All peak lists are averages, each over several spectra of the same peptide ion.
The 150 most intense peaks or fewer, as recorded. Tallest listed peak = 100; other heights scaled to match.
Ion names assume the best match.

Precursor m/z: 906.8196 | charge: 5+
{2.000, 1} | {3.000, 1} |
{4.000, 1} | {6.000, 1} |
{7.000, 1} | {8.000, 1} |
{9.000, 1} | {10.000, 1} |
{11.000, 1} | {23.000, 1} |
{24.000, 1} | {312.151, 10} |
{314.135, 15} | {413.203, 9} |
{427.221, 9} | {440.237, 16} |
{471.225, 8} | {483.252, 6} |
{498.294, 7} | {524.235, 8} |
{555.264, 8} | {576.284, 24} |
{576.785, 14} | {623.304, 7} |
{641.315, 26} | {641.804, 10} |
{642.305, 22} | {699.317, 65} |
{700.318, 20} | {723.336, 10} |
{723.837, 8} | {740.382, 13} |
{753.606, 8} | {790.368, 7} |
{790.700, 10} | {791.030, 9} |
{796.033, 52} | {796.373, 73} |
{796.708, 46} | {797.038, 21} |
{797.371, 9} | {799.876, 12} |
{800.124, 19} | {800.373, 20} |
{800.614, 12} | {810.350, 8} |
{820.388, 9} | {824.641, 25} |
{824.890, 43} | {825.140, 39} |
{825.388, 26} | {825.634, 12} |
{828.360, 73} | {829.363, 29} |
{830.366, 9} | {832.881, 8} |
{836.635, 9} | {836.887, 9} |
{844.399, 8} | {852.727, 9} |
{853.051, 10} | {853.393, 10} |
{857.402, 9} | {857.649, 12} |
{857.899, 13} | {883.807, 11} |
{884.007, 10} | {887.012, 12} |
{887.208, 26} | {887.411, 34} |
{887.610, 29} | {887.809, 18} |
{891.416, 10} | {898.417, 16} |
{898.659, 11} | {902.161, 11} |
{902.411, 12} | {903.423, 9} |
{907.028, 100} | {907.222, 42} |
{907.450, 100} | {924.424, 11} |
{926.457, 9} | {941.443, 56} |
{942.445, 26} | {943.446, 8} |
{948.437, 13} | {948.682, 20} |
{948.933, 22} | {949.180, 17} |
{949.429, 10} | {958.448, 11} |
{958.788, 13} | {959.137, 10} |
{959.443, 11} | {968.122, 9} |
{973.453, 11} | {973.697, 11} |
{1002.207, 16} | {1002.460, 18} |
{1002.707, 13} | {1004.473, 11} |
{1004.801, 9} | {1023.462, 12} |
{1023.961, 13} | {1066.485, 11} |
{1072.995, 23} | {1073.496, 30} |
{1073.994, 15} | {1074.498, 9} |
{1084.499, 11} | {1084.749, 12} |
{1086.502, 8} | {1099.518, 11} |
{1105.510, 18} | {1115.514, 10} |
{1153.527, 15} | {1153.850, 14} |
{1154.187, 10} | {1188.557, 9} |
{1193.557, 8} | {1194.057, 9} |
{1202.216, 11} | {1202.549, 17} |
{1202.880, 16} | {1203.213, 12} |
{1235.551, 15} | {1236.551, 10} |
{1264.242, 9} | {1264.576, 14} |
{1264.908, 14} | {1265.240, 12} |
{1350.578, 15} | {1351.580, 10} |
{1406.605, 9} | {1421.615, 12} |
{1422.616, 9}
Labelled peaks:
440.237	y3 +QHR
555.264	y4 +D
699.317	y6 +GS
828.360	y7 +E
941.443	y8 +L
471.225	y8(2+)
1235.551	y10 +MY
1350.578	y11 +D
1421.615	y12 +A
1193.557	y21(2+)
796.033	y21(3+)
958.448	y26(3+)
1202.216	y33(3+)
1264.242	y34(3+) +W
887.012	y40(5+)
413.203	b4
641.315	b6 +LD
740.382	b7 +V
926.457	b8 +W
1188.557	b10 +FD
1072.995	b20(2+)
810.350	y7-18
924.424	y8-17
1086.502	y9-18
623.304	b6-18
314.135	PDT internal
427.221	PDTL internal
700.318	y6 isotope
796.373	y21(3+) isotope
796.708	y21(3+) 2nd isotope
797.038	y21(3+) 3rd isotope
829.363	y7 isotope
830.366	y7 2nd isotope
887.208	y40(5+) isotope
887.411	y40(5+) 2nd isotope
887.610	y40(5+) 3rd isotope
942.445	y8 isotope
943.446	y8 2nd isotope
958.788	y26(3+) isotope
959.137	y26(3+) 2nd isotope
1073.496	b20(2+) isotope
1073.994	b20(2+) 2nd isotope
1074.498	b20(2+) 3rd isotope
1194.057	y21(2+) isotope
1202.549	y33(3+) isotope
1202.880	y33(3+) 2nd isotope
1203.213	y33(3+) 3rd isotope
1236.551	y10 isotope
1264.576	y34(3+) isotope
1264.908	y34(3+) 2nd isotope
1265.240	y34(3+) 3rd isotope
1351.580	y11 isotope
1422.616	y12 isotope
Rank 1: VPDTLDVWFDSGSTHSSVVDVRPEFAGHAADMYLEGSDQHR
Chance of being right: 0.90
Elemental formula: C197H289N55O67S | Calculated monoisotopic mass: 4529.0619 Da | Protein match: Isoleucine--tRNA ligase (ileS, P00956) | Residues: 527-567 | Organism: Escherichia coli | Order not shown by the fragments: P2-T4, L5-D6, F9-D10, S11-H15, S16-D20, V21-A29, M32-Y33, G36-S37, Q39-R41

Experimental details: In terms of species, the sample is from Escherichia coli. Ions fragmented via HCD.